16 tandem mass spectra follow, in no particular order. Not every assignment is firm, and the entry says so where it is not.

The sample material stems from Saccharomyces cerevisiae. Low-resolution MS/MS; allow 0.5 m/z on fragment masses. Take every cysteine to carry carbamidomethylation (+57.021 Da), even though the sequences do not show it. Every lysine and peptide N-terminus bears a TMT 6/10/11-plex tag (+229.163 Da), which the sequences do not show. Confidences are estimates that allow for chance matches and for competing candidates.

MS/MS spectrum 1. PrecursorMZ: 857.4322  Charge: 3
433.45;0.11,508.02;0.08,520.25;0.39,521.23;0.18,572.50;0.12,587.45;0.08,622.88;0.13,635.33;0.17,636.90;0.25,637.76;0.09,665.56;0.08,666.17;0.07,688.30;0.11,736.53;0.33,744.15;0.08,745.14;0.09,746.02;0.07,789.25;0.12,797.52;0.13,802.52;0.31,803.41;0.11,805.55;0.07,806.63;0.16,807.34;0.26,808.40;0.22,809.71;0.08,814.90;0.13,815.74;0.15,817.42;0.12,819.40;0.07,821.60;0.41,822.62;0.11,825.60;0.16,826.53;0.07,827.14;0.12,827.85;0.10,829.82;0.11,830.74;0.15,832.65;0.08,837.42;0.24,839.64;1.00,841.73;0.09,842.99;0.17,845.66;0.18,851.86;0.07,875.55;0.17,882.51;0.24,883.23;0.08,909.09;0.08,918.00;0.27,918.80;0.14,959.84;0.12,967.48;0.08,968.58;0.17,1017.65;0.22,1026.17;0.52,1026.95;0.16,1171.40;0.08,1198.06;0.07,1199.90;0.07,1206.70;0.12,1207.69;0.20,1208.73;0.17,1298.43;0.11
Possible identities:
  KTPTQEEGCNCATDSGK [firm]
Elemental formula: C96[13C]12H179N26[15N]3O38S2
Explained intensity: 39%
Annotation: y2 = 433.45, b5++ = 508.02, y3 = 520.25, y3 M+1 = 521.23, b6++ = 572.50, b1 = 587.45, y4 = 635.33, b7++ = 636.90, b8++ = 665.56, b2 = 688.30, y5 = 736.53, b10++ = 802.52, y6 = 807.34, y13++ = 842.99, b11++ = 882.51, b12-H2O++ = 909.09, b12++ = 918.00, y7 = 967.48, b13++ = 968.58, b14++ = 1026.17, y10 = 1298.43

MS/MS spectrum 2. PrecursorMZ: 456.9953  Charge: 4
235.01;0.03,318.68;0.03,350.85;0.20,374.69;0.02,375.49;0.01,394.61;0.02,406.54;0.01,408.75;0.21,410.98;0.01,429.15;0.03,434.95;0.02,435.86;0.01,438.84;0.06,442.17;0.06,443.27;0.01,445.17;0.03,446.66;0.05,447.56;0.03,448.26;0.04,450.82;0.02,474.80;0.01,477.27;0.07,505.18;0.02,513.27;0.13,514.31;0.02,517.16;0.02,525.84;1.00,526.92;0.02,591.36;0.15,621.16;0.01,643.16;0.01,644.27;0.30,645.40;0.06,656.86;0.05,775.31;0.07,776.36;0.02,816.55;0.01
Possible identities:
  VLAMMPHPERVCR [firm]
Elemental formula: C75[13C]4H134N23[15N]O19S3
Explained intensity: 83%
Annotation: y7+++ = 318.68, y8+++ = 350.85, y6++ = 408.75, b2 = 442.17, b2 M+1 = 443.27, y7++ = 477.27, b7++ = 505.18, b3 = 513.27, b3 M+1 = 514.31, y8++ = 525.84, y9++ = 591.36, b4 = 644.27, b4 M+1 = 645.40, y10++ = 656.86, b5 = 775.31, b5 M+1 = 776.36

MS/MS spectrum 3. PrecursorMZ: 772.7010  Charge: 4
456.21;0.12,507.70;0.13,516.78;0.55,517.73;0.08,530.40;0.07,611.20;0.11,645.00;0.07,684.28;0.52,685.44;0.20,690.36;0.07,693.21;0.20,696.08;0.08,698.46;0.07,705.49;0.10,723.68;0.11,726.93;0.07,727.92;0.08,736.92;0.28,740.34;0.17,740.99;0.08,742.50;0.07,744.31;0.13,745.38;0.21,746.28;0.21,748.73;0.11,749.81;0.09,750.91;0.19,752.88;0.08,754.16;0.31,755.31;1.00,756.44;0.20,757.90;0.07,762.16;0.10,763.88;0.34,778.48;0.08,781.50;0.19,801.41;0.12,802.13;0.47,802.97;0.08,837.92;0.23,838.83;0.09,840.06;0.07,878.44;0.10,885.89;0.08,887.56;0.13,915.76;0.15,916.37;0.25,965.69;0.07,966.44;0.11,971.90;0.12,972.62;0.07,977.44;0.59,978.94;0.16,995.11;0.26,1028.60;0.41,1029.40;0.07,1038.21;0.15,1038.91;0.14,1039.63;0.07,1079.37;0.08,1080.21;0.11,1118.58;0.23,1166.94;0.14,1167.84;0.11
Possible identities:
  ILLDAPCSGTGVIGKDQSVKVSR [firm]
Elemental formula: C126[13C]12H238N33[15N]3O40S
Explained intensity: 47%
Annotation: b2 = 456.21, y7++ = 516.78, y13+++ = 611.20, y14+++ = 645.00, b4 = 684.28, b4 M+1 = 685.44, b12-H2O++ = 698.46, b5 or b13-H2O++ = 755.31, b13++ = 763.88, y10++ = 781.50, y19+++ = 802.13, y11++ = 837.92, y12++ or y6-NH3 = 887.56, y13++ = 916.37, y15++ = 995.11, b16++ = 1028.60, y16++ = 1038.91, y17++ = 1118.58

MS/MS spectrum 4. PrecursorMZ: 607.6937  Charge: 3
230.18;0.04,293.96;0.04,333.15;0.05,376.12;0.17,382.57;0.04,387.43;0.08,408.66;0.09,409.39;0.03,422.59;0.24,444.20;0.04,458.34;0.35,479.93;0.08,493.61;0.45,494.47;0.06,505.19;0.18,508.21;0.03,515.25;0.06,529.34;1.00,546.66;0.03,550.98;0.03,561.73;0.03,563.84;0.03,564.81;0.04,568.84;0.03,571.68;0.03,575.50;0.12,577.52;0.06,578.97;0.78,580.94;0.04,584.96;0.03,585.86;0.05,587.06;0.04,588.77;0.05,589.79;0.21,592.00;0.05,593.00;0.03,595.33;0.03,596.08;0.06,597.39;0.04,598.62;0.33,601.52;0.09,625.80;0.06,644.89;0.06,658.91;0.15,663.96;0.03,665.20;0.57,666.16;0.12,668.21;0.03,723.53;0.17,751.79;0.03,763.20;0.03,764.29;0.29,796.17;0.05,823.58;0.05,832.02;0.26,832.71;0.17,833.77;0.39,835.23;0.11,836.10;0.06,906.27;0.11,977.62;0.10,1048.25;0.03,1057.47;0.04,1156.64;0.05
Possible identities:
  KWAAAAVCEK [firm]
Elemental formula: C74[13C]12H140N17[15N]3O20S
Explained intensity: 62%
Annotation: y3++ = 333.15, y1 = 376.12, y4++ = 382.57, b2++ = 387.43, b3++ = 422.59, b4++ = 458.34, b5++ = 493.61, y2 = 505.19, b6++ = 529.34, b7++ = 578.97, parent-H2O+++ = 601.52, b8++ = 658.91, y3 = 665.20, y3 M+1 = 666.16, b9++ = 723.53, y4 = 764.29, y5 = 835.23, y5 M+1 = 836.10, y6 = 906.27, b6 = 1057.47, b7 = 1156.64

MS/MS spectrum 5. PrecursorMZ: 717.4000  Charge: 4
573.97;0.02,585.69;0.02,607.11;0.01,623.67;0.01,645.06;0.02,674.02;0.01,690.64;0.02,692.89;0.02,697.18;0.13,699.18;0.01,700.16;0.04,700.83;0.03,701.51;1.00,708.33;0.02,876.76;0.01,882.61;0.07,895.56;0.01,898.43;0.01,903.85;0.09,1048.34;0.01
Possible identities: no reliable match

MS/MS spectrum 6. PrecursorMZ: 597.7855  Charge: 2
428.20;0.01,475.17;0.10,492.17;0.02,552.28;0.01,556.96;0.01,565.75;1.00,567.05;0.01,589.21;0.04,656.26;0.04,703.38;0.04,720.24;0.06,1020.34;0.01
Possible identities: no reliable match

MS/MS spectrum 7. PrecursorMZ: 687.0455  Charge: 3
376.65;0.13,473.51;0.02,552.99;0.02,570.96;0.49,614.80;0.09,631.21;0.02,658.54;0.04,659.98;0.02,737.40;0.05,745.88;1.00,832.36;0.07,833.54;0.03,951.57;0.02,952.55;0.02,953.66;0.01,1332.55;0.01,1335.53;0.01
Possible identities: no confident match

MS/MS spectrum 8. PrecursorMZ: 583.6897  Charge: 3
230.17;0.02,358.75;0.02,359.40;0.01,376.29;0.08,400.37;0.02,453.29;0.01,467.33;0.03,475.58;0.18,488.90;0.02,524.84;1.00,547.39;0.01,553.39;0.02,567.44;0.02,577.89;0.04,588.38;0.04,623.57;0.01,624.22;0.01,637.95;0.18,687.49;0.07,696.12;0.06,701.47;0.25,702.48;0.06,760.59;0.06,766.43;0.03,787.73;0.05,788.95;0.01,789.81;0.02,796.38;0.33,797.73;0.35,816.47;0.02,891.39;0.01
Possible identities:
  EKGCDIIVK [firm]
Elemental formula: C69[13C]12H140N15[15N]3O21S
Explained intensity: 58%
Annotation: y1 = 376.29, b4++ = 467.33, b5++ = 524.84, parent-H2O+++ = 577.89, y3 = 588.38, b7++ = 637.95, y8++ = 696.12, y4 = 701.47, y4 M+1 = 702.48, y5 = 816.47

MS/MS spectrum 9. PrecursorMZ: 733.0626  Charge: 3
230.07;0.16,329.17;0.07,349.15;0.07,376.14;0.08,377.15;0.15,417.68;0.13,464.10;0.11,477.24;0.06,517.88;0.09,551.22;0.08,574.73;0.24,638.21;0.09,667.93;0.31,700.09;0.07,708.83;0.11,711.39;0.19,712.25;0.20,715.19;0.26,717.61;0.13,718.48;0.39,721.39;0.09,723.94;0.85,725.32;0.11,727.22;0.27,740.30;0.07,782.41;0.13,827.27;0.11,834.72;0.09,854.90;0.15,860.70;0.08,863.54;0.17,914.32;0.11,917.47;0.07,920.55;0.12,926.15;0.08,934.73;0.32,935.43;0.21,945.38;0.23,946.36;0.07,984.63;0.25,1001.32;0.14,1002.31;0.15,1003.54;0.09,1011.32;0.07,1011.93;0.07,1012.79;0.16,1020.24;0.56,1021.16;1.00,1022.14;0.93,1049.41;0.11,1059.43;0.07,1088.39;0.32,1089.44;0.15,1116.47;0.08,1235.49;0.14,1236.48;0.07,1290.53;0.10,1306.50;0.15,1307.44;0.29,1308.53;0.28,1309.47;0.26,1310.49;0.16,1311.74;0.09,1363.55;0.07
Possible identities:
  VCGSTEGENAEKTK [firm]
Elemental formula: C83[13C]12H160N21[15N]3O32S
Explained intensity: 16%
Annotation: b1 = 329.17, y1 = 376.14, y2 = 477.24, y5++ = 517.88, y8++ = 667.93, parent-H2O+++ = 727.22, y3 = 834.72, y12++ = 854.90, b6 = 863.54, b7 = 920.55, y13-H2O++ = 926.15, y13++ = 934.73, b8 = 1049.41, b11 = 1363.55

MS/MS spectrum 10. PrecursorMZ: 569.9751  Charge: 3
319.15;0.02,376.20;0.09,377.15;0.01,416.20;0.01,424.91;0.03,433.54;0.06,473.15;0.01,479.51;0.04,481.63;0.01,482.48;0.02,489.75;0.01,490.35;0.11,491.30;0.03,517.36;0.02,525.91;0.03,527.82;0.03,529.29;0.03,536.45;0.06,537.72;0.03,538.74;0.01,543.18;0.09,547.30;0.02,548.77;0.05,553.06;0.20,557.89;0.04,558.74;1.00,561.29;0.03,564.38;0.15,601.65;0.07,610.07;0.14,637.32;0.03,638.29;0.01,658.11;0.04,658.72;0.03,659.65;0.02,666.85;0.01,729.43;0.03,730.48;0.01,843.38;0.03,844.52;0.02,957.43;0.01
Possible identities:
  SIVEANNNM[+15.9949]NK [firm]
Elemental formula: C65[13C]8H124N18[15N]2O24S
Explained intensity: 23%
Annotation: y1 = 376.20, y1 M+1 = 377.15, y2 or y6++ = 490.35, y7++ = 525.91, b3 = 529.29, b8++ = 536.45, b9++ = 610.07, y3 = 637.32, y3 M+1 = 638.29, b5 = 729.43, b5 M+1 = 730.48, b6 = 843.38, b6 M+1 = 844.52, b7 = 957.43

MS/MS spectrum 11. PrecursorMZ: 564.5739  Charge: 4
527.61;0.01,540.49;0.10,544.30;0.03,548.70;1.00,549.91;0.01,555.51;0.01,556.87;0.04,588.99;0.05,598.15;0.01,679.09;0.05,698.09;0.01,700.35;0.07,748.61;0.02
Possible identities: unassigned

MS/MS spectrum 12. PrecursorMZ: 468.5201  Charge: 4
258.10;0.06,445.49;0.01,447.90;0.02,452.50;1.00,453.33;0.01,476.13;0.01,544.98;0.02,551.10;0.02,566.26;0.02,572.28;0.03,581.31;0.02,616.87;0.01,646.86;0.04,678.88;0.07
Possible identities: not identified

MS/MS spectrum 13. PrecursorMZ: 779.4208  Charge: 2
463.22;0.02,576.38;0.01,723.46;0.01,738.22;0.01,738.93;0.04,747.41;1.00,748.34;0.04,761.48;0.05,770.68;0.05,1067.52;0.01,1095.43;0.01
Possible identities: unassigned

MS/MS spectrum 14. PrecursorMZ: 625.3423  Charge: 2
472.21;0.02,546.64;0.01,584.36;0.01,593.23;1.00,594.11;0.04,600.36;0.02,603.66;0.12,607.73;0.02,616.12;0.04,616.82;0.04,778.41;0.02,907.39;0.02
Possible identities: none found

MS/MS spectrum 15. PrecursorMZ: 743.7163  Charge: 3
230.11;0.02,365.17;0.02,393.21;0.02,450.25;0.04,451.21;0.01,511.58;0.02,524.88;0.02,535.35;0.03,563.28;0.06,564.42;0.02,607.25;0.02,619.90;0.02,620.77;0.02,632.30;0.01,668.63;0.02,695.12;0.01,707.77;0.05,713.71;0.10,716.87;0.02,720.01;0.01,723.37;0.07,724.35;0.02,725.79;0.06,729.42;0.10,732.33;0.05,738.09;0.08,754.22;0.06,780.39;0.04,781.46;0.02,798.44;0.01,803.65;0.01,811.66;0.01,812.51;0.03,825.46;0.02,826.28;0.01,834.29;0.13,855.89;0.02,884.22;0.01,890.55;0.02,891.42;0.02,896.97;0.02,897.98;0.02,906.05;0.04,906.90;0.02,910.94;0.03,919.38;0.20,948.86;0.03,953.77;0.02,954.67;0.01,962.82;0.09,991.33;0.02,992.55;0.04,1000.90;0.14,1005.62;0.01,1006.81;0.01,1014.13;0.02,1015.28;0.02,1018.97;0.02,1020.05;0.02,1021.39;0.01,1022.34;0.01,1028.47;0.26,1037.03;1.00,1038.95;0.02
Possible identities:
  YGICGPNGCGKSTLMR [firm]
Elemental formula: C88[13C]8H159N25[15N]2O27S3
Explained intensity: 37%
Annotation: b1 = 393.21, b2 = 450.25, b2 M+1 = 451.21, a3 = 535.35, b3 = 563.28, b3 M+1 = 564.42, y9++ = 619.90, b4 = 723.37, b4 M+1 = 724.35, parent-H2O+++ = 738.09, y12++ = 754.22, b5 = 780.39, b5 M+1 = 781.46, y13++ = 834.29, y14++ = 890.55, b13++ = 906.05, y15++ = 919.38, b14++ = 962.82, b7 = 991.33, b15++ = 1028.47

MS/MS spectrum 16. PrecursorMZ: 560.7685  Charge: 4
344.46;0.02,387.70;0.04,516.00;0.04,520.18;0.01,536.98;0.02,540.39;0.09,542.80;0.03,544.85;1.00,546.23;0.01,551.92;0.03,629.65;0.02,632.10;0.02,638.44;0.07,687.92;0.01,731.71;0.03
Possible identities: no reliable match